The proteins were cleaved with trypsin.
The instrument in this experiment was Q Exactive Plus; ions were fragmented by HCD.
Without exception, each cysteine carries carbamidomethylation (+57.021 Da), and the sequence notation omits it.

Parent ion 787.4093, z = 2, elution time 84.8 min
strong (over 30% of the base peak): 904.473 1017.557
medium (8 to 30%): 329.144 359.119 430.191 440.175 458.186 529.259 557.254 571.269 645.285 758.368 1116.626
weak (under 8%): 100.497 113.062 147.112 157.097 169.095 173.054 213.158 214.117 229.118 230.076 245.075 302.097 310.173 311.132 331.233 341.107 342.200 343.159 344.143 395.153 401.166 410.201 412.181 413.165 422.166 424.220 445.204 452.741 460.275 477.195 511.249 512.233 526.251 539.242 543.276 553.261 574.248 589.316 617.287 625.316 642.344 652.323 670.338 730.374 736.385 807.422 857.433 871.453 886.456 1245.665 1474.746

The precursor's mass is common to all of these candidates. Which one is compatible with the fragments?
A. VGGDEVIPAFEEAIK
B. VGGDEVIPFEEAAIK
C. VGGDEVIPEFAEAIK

Option A. b and y ions that find a matching peak: 18 for A, 15 for B and 16 for C.

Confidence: 99%
Peak assignments: y1 = 147.112; y3 = 331.233; y4 = 460.275; y5 = 589.316; y6 = 736.385; y7 = 807.422; y8 = 904.473; y8^2+ = 452.741; y9 = 1017.557; y10 = 1116.626; y11 = 1245.665; y14 = 1474.746; b2 = 157.097; b3 = 214.117; b4 = 329.144; b5 = 458.186; b6 = 557.254; b7 = 670.338; y8-18 = 886.456; b4-18 = 311.132; b5-18 = 440.175; b6-18 = 539.242; b7-18 = 652.323; a5 = 430.191; a6 = 529.259; a7 = 642.344; PA internal = 169.095; GD internal = 173.054; VI internal = 213.158; EV internal = 229.118; GGD internal = 230.076; DE internal = 245.075; GDE internal = 302.097; EVI internal = 342.200; DEV internal = 344.143; GGDE internal = 359.119; GDEV internal = 401.166; PAFE internal = 445.204; AFEE internal = 477.195; PAFEE internal = 574.248; PAFEEA internal = 645.285